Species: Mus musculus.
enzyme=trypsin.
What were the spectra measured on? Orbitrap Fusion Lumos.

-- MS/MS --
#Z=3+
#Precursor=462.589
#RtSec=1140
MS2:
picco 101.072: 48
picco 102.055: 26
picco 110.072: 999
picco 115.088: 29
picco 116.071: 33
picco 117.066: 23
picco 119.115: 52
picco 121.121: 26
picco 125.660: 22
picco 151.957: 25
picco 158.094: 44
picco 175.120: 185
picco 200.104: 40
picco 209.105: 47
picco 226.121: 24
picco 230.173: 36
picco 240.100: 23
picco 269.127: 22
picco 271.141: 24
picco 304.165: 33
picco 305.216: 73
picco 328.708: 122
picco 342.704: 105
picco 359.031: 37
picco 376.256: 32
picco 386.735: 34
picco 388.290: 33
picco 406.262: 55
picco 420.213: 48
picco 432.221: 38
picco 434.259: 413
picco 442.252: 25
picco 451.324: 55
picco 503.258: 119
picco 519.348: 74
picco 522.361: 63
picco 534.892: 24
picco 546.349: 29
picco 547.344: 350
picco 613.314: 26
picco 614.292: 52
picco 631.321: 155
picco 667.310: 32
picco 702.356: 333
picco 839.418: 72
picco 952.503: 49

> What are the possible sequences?
1. (tmtpro)-ELHAQAQER - 99%

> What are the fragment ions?
175.120 y1; 304.165 y2; 432.221 y3; 503.258 y4; 631.321 y5; 702.356 y6; 839.418 y7; 420.213 y7++; 952.503 y8; 434.259 b1; 547.344 b2; 342.704 b3++; 442.252 b5++; 158.094 y1-NH3; 613.314 y5-H2O; 614.292 y5-NH3; 406.262 a1; 519.348 a2; 200.104 internal-AQ; 209.105 internal-HA; 271.141 internal-AQA; 101.072 imm(Q); 102.055 imm(E); 110.072 imm(H); 305.216 intact tag

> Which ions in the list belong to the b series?
b1, b2, b3 and b5.

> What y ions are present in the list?
y1, y2, y3, y4, y5, y6, y7 and y8.